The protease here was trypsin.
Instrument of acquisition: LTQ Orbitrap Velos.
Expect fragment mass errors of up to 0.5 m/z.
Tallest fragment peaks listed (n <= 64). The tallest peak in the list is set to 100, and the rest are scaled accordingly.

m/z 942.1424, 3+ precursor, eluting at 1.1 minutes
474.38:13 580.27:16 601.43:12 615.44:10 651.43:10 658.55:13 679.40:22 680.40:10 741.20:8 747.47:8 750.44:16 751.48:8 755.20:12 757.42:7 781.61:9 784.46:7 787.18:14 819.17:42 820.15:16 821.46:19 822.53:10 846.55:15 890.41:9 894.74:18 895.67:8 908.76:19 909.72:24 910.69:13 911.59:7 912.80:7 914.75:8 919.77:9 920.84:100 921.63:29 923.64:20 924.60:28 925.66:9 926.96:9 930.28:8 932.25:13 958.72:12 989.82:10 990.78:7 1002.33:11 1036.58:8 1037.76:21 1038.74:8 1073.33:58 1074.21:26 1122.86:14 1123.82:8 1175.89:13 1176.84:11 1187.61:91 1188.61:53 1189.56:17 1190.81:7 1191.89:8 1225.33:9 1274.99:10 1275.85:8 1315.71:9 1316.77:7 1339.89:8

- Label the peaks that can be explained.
  y4+ 474.38, y7+ +SAD 747.47, y8+ +V 846.55, y11+ +PED 1187.61, y12+ +K 1315.71, y12++ 658.55, y14++ +FV 781.61, y16++ +PE 894.74, y17++ +K 958.72, y18++ +S 1002.33, y20++ +AA 1073.33, y21++ +V 1122.86, b9+ 909.72, b15++ 819.17, b10+ or y19++ 1037.76, b25++ or y25-H2O++ 1339.89, b9+ isotope 910.69, y11+ isotope 1188.61, y12+ isotope 1316.77

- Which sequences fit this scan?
  QLAMHVAASKPEFVKPEDVSADVVEK (0.90)

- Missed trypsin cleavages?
  No site was missed.

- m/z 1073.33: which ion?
  Assignment for m/z 1073.33: y20++, i.e. the last 20 residues (AASKPEFVKPEDVSADVVEK), charge 2+.

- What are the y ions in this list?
  y4, y7, y8, y11, y12, y14, y16, y17, y18, y20 and y21.